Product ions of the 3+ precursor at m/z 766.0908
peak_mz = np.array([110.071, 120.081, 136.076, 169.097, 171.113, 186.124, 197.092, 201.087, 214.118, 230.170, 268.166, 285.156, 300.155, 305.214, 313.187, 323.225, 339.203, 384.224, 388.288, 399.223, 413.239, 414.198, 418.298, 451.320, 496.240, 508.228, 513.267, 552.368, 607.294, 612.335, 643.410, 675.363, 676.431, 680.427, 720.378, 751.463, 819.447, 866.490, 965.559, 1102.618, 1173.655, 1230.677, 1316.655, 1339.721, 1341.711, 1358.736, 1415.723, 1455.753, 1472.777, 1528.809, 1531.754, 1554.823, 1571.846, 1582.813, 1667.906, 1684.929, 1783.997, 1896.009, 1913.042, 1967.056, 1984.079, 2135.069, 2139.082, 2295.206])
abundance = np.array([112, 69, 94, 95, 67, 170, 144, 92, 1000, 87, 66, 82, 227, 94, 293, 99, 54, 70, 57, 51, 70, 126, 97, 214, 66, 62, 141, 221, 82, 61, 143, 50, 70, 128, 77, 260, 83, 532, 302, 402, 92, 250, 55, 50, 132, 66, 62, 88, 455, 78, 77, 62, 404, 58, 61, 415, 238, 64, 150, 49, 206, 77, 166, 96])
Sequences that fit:
1) VNVAEVLVNQGAHVDAQTK(+304.21) 99%
Formula: C93[13C]7H167N27[15N]2O32
Mass error: -0.1 ppm
Share of listed intensity explained: 79%
Backbone bonds with an ion: 17 of 18
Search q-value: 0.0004
Fragment ions:
110.071 imm H
171.113 int(VA)
186.124 a2
197.092 b2-NH3
201.087 int(AE)
214.118 b2
285.156 int(NVA)
300.155 int(VAE)
305.214 intact tag
313.187 b3
384.224 b4
399.223 int(VAEV)
413.239 int(AEVL)
414.198 int(NVAE)
451.320 y1
496.240 b5-NH3
513.267 b5
552.368 y2
612.335 b6
680.427 y3
751.463 y4
866.490 y5
965.559 y6
1102.618 y7
1173.655 y8
1230.677 y9
1341.711 y10-NH3
1358.736 y10
1455.753 y11-NH3
1472.777 y11
1554.823 y12-NH3
1571.846 y12
1667.906 y13-NH3
1684.929 y13
1783.997 y14
1896.009 y15-NH3
1913.042 y15
1967.056 y16-NH3
1984.079 y16

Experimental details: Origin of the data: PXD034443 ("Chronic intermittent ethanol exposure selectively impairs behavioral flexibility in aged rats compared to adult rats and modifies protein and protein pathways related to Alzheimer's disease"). Origin (species): Rattus norvegicus. The proteins had been digested by trypsin. Note that the instrument was Q Exactive HF.